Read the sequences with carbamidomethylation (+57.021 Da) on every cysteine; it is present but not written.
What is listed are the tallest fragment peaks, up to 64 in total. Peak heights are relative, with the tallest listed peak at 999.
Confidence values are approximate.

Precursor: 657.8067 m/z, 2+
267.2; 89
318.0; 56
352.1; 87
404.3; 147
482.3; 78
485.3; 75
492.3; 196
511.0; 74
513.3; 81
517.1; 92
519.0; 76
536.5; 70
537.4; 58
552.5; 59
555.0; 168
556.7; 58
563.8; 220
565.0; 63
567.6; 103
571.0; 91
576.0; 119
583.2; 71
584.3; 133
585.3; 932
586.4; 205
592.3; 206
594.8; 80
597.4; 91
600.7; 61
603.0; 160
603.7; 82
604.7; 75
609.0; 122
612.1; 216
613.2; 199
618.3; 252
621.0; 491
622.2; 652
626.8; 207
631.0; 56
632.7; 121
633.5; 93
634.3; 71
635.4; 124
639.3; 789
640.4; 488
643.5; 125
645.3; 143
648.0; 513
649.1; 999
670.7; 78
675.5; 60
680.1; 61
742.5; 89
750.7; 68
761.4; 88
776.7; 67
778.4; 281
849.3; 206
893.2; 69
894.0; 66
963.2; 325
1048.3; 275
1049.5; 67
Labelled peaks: precursor-18^2 at 649.1, y9 at 963.2, y7 at 778.4, b9 at 1048.3, y6 at 618.3, y10^2 at 563.8, y11^2 at 592.3, y8 at 849.3, y4 at 404.3, y5 at 517.1, y3 at 267.2, y7-17 at 761.4, b3 at 352.1, y9^2 at 482.3, b5-18 at 519.0, b8-18 at 893.2, b9 M+1 at 1049.5, b6-17 at 680.1
Proposed sequence: MGYNACTLHGGK(+6)
Confidence in the match: 0.99
Close rivals: n/a
Modifications: a heavy SILAC label on K12
Molecular formula: C48[13C]6H85N17O17S2
Calculated mass: 1313.5952 Da
Matched intensity: 31%
Taxon: Mus musculus
Order taken from the database: G10-K12

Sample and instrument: The specimen is from Mus musculus. Experimental condition: strain: TtT/GF; material: cultured cells; silac mix: vehicle (light) and SB431542 TGFβ receptor I inhibitor (heavy); fraction: fraction 20. The sample was digested using trypsin. Measurements were performed with LTQ Orbitrap as the instrument. The fragment scans are low resolution (about ±0.5 m/z).